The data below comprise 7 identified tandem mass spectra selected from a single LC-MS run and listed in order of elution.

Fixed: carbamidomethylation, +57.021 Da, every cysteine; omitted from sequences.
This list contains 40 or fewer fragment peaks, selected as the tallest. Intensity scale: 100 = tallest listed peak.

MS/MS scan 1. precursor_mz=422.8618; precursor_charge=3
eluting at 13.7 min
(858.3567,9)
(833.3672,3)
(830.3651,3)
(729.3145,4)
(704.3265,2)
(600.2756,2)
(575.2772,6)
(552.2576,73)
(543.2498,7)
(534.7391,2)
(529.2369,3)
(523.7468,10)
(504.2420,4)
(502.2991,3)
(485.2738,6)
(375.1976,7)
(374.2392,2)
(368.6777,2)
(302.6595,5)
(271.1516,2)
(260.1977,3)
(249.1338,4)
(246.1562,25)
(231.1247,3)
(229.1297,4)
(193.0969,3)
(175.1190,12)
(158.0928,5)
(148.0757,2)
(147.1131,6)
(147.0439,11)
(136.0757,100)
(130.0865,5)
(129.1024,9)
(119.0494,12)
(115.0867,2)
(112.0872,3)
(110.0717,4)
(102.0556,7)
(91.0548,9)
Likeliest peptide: YGGREEAEEAR
Certainty: confident, 99%
Chemical formula: C51H79N17O21
Precursor mass error: -0.1 ppm
Share of listed intensity explained: 71%
Source protein: Btz domain-containing protein (EmuJ_001058520, A0A068YHT0)
Organism: Echinococcus multilocularis
Stretches of unproven order: G3-R4
Peak assignments:
E immonium 102.0556
R-17 immonium 112.0872
Y immonium 136.0757
y1-17 158.0928
y1 175.1190
a2 193.0969
y2-17 229.1297
y2 246.1562
internal GGR 271.1516
y3 375.1976
y4 504.2420
y9(2+) 523.7468
y10-18(2+) 543.2498
y10(2+) 552.2576
y5 575.2772
y6 704.3265
y7 833.3672

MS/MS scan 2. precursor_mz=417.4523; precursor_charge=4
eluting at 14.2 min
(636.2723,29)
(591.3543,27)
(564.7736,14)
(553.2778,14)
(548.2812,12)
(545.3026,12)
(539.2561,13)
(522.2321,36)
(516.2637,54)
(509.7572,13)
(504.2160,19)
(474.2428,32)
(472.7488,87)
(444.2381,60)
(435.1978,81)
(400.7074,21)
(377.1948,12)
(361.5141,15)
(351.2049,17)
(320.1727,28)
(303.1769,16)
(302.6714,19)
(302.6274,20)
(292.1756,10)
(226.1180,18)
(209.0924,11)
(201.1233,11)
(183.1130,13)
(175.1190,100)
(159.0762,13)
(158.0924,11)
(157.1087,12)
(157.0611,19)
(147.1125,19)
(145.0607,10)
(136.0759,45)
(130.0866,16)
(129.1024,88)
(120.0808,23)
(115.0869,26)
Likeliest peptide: RYDSNSGGEREIQR
Certainty: confident, 99%
Chemical formula: C66H107N25O26
Precursor mass error: -1.1 ppm
Share of listed intensity explained: 58%
Source protein: Proteasome 26s subunit subunit 4 atpase (EmuJ_001101900, A0A068YFB3)
Organism: Echinococcus multilocularis
Stretches of unproven order: R1-Y2, G8-E9, E11-I12
Peak assignments:
Y immonium 136.0759
internal SG 145.0607
y1-18 157.1087
y1-17 158.0924
y1 175.1190
a2 292.1756
y2 303.1769
b2 320.1727
y5(2+) 351.2049
b3 435.1978
y7(2+) 444.2381
y8(2+) 472.7488
b4-18 504.2160
y9(2+) 516.2637
b4 522.2321
y4 545.3026
y10-17(2+) 564.7736
b5 636.2723

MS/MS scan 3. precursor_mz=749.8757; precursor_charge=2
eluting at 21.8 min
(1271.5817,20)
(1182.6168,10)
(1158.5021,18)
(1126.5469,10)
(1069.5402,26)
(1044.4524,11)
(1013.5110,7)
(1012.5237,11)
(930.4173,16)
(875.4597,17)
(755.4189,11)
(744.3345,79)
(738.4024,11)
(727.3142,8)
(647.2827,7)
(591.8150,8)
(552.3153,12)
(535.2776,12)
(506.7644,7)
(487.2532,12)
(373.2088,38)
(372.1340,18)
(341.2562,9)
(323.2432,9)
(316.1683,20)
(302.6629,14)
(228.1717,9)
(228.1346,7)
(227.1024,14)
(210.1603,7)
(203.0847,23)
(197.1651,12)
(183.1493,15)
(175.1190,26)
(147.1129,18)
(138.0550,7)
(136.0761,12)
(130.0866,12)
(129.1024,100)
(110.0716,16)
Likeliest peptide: KVLSDYMSEIGEK
Certainty: probable, 90%
Chemical formula: C65H107N15O23S
Precursor mass error: -1.1 ppm
Share of listed intensity explained: 31%
Source protein: Regulator of nonsense transcripts 2 (EmuJ_000898200, A0A068YG68)
Organism: Echinococcus multilocularis
Stretches of unproven order: K1-V2, S4-E12
Peak assignments:
y1-18 129.1024
y1-17 130.0866
Y immonium 136.0761
y1 147.1129
b2-18 210.1603
b2 228.1717
b3-18 323.2432
b3 341.2562
y10 1158.5021
y11 1271.5817

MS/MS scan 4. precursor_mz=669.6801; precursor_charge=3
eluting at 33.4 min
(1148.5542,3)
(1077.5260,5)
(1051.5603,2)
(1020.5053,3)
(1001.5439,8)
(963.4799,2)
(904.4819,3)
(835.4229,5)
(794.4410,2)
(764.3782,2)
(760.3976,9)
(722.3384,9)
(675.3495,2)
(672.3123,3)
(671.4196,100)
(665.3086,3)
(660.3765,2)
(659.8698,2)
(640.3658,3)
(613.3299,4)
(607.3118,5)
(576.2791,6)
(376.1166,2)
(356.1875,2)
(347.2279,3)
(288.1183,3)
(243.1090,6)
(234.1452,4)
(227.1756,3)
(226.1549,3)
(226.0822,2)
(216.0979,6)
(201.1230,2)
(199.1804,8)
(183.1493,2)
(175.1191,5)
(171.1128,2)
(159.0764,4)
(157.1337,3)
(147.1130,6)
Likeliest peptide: AIKNDAFVAGGGAIDMELSK
Certainty: confident, 99%
Chemical formula: C87H143N23O29S
Precursor mass error: +2.1 ppm
Share of listed intensity explained: 27%
Source protein: T-complex protein 1 subunit eta (EmuJ_000576700, A0A068Y841)
Organism: Echinococcus multilocularis
Stretches of unproven order: A1-A6, G12-A13, M16-E17
Peak assignments:
y1 147.1130
a2 157.1337
y2 234.1452
internal AGGG 243.1090
y3 347.2279
internal DME 376.1166
y5 607.3118
b6 613.3299
y6 722.3384
b7 760.3976
y7 835.4229
y9 963.4799
y10 1020.5053
y11 1077.5260
y12 1148.5542

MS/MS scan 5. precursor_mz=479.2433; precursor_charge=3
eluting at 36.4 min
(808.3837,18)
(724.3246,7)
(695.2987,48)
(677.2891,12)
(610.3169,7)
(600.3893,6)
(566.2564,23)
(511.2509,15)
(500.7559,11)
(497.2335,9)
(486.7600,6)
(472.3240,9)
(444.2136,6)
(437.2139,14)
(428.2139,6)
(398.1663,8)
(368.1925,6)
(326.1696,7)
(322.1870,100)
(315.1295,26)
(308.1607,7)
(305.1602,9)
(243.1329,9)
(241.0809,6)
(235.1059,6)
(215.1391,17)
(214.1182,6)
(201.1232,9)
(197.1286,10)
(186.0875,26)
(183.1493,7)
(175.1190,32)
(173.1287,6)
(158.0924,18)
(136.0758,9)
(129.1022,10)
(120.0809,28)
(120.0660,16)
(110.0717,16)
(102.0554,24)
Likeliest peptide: NAEITVIEEDFR
Certainty: probable, 90%
Chemical formula: C62H98N16O23
Precursor mass error: +6.3 ppm
Share of listed intensity explained: 74%
Source protein: Alpha actinin sarcomeric (EmuJ_000856100, A0A068Y8Y2)
Organism: Echinococcus multilocularis
Stretches of unproven order: N1-A2, T5-V6
Peak assignments:
E immonium 102.0554
F immonium 120.0809
a2 158.0924
internal TV-28 173.1287
y1 175.1190
b2 186.0875
internal IT-18 197.1286
internal TV 201.1232
internal IT 215.1391
internal EI 243.1329
y2-17 305.1602
b3 315.1295
y2 322.1870
b4 428.2139
y3 437.2139
b5-18 511.2509
y4 566.2564
b6-18 610.3169
y5-18 677.2891
y5 695.2987
y6 808.3837

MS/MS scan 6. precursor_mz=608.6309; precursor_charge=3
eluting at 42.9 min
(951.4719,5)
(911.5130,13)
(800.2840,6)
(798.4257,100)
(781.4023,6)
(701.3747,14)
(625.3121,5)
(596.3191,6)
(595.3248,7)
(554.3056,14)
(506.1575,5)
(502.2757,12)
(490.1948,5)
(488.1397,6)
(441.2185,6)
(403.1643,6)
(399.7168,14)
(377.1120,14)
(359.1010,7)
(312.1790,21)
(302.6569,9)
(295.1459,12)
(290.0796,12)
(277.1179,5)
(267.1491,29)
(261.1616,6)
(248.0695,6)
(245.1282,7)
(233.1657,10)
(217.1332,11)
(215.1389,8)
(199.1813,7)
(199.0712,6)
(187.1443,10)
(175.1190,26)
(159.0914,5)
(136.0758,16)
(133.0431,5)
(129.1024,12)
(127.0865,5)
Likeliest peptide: FFESCEIIPFLEHR
Certainty: confident, 99%
Chemical formula: C85H122N20O23S
Precursor mass error: -0.2 ppm
Share of listed intensity explained: 75%
Source protein: Leucyl aminopeptidase (EmuJ_001031700, A0A068YKA7)
Organism: Echinococcus multilocularis
Stretches of unproven order: E3-E6
Peak assignments:
C(cam) immonium 133.0431
y1 175.1190
internal PF-28 217.1332
internal FL-28 233.1657
internal PF 245.1282
internal SC 248.0695
internal FL 261.1616
a2 267.1491
internal FE 277.1179
internal CE 290.0796
b2 295.1459
y2 312.1790
internal ESC-18 359.1010
internal ESC 377.1120
y6(2+) 399.7168
internal CEI 403.1643
y3 441.2185
internal SCEI 490.1948
internal ESCE 506.1575
y4 554.3056
y5 701.3747
y6-17 781.4023
y6 798.4257
b6 800.2840
y7 911.5130

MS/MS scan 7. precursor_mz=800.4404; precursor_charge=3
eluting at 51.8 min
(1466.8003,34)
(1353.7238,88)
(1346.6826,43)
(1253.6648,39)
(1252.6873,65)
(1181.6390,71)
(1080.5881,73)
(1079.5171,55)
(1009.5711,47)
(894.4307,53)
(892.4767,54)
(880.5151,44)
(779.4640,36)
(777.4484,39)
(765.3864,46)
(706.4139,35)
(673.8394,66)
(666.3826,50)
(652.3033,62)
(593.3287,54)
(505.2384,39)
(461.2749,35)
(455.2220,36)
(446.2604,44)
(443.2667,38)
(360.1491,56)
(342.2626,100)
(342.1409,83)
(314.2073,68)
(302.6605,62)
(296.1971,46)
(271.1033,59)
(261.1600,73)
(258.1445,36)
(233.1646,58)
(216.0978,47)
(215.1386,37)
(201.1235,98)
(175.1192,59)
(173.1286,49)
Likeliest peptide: SGSGALSILFLTATAETIYDKIK
Certainty: probable, 90%
Chemical formula: C109H179N25O35
Precursor mass error: -0.1 ppm
Share of listed intensity explained: 43%
Source protein: Amino acid transporter (EmuJ_001182500, A0A068Y1D3)
Organism: Echinococcus multilocularis
Stretches of unproven order: S1-A5, L6-F10, Y19-K23
Peak assignments:
internal SGA 216.0978
b4-18 271.1033
internal LSI-18 296.1971
internal LSI 314.2073
b5-18 342.1409
b5 360.1491
b6-18 455.2220
internal SILF 461.2749
y5 666.3826
y6 779.4640
y7 880.5151
y8 1009.5711
y9 1080.5881
y10 1181.6390
y11 1252.6873
y12 1353.7238
y13 1466.8003

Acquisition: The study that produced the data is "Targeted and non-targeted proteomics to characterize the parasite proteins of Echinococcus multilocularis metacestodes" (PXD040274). The sample was sourced from Echinococcus multilocularis. Recorded for this sample: material: metacestode vesicle tissue; method: nanoLC C18, Q Exactive, data-dependent label-free. Proteolysis was carried out with trypsin. The experiment used HCD for fragmentation.